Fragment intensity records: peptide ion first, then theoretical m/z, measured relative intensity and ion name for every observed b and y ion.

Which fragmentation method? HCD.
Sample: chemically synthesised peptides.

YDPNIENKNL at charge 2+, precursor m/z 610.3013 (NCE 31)
132.102[8] [y1]
246.145[12] [y2]
279.098[33] [b2]
374.240[12] [y3]
471.256[100] [y8 2+]
488.283[13] [y4]
617.325[24] [y5]
730.409[14] [y6]
844.452[21] [y7]
941.505[46] [y8]

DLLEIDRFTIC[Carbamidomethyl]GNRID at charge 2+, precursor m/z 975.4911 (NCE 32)
229.118[22] [b2]
247.129[3] [y2]
342.202[14] [b3]
403.230[3] [y3]
471.245[15] [b4]
574.294[7] [y5]
584.329[2] [b5]
626.317[100] [y10 2+]
683.830[4] [y11 2+]
734.325[13] [y6]
740.372[19] [y12 2+]
804.894[4] [y13 2+]
847.409[4] [y7]
852.430[61] [b14 2+]
855.457[6] [b7]
861.436[6] [y14 2+]
908.972[22] [b15 2+]
917.978[78] [y15 2+]
948.457[8] [y8]
1002.525[2] [b8]
1095.525[9] [y9]
1103.573[4] [b9]
1216.657[7] [b10]

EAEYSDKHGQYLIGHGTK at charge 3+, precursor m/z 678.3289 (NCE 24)
147.113[6] [y1]
201.087[31] [b2]
305.182[7] [y3]
330.130[35] [b3]
442.241[4] [y4]
444.751[4] [y8 2+]
499.262[28] [y5]
509.217[6] [b9 2+]
537.291[24] [y10 2+]
573.247[22] [b10 2+]
605.820[17] [y11 2+]
612.346[33] [y6]
654.778[22] [b11 2+]
669.867[56] [y12 2+]
695.252[7] [b6]
711.320[15] [b12 2+]
725.430[26] [y7]
727.381[26] [y13 2+]
767.862[13] [b13 2+]
770.897[72] [y14 2+]
852.429[100] [y15 2+]
864.902[6] [b15 2+]
888.494[26] [y8]
916.950[85] [y16 2+]
943.937[15] [b17 2+]
952.469[6] [y17 2+]
1073.574[7] [y10]

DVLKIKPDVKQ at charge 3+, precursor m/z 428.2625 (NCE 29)
147.076[42] [y1]
215.103[47] [b2]
275.171[13] [y2]
293.663[43] [y5 2+]
328.187[8] [b3]
357.711[6] [y6 2+]
374.240[21] [y3]
397.760[4] [b7 2+]
414.253[11] [y7 2+]
455.274[6] [b8 2+]
456.282[6] [b4]
478.300[53] [y8 2+]
489.267[8] [y4]
504.808[4] [b9 2+]
534.842[100] [y9 2+]
568.856[17] [b10 2+]
569.366[25] [b5]
586.320[47] [y5]
697.461[4] [b6]
714.414[11] [y6]
794.513[11] [b7]
827.499[17] [y7]
1008.609[2] [b9]

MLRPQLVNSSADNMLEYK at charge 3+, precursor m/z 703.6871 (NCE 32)
147.113[18] [y1]
310.176[35] [y2]
313.676[21] [b5 2+]
370.218[29] [b6 2+]
401.233[19] [b3]
419.752[19] [b7 2+]
439.219[23] [y3]
476.773[12] [b8 2+]
520.289[11] [b9 2+]
552.303[20] [y4]
626.344[60] [b5]
683.343[12] [y5]
739.428[100] [b6]
779.379[3] [b14 2+]
797.386[23] [y6]
838.497[58] [b7]
912.413[38] [y7]
932.965[2] [y16 2+]
952.540[25] [b8]
983.450[36] [y8]
1039.572[9] [b9]
1070.482[28] [y9]
1126.604[3] [b10]
1157.514[17] [y10]
1271.557[22] [y11]

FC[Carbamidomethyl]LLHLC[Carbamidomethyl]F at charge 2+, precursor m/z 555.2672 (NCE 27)
166.086[66] [y1]
308.106[73] [b2]
326.117[25] [y2]
421.190[12] [b3]
472.728[13] [b7 2+]
481.733[18] [y7 2+]
576.260[25] [y4]
671.333[16] [b5]
689.344[33] [y5]
784.417[40] [b6]
802.428[100] [y6]
944.448[25] [b7]
962.459[53] [y7]